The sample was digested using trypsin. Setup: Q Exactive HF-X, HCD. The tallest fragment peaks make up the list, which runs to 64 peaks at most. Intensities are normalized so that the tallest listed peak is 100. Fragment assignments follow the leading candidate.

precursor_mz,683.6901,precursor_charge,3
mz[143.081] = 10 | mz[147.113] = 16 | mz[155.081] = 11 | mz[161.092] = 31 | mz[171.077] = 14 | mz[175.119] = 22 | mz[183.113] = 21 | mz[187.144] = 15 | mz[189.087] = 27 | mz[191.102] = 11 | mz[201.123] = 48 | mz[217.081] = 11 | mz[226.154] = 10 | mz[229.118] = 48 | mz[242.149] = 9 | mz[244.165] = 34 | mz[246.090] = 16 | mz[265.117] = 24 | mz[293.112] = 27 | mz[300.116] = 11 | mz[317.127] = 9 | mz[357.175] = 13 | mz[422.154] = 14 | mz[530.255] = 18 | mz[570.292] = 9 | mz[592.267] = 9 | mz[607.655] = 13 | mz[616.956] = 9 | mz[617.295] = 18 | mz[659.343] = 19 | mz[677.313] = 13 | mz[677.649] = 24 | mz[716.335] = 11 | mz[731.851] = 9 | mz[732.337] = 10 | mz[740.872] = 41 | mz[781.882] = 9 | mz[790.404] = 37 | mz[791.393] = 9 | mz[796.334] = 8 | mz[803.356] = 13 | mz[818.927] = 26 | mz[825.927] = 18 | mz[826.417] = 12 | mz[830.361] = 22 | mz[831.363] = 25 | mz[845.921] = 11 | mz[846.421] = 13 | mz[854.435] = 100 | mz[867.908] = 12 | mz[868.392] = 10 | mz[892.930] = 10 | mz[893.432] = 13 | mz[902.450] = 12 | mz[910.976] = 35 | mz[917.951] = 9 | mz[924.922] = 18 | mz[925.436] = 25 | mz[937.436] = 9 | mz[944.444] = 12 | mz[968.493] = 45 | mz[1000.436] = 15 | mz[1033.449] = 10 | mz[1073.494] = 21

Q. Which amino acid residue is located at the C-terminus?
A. Lysine, symbol K.

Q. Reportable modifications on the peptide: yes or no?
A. No, there is none to report.

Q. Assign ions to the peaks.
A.
147.113: y1
201.123: a2
229.118: b2
242.149: internal IGA
357.175: internal DIGA
607.655: y16+++
659.343: y11++
740.872: y12++
790.404: y13++
825.927: y14++
845.921: y15-NH3++
846.421: y15-NH3++ M+1
854.435: y15++
893.432: b16-H2O++
902.450: b16++
910.976: y16++
968.493: y17++

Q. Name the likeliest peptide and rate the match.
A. IDIGAVYSHRPNQHNTVK (prob. 0.99)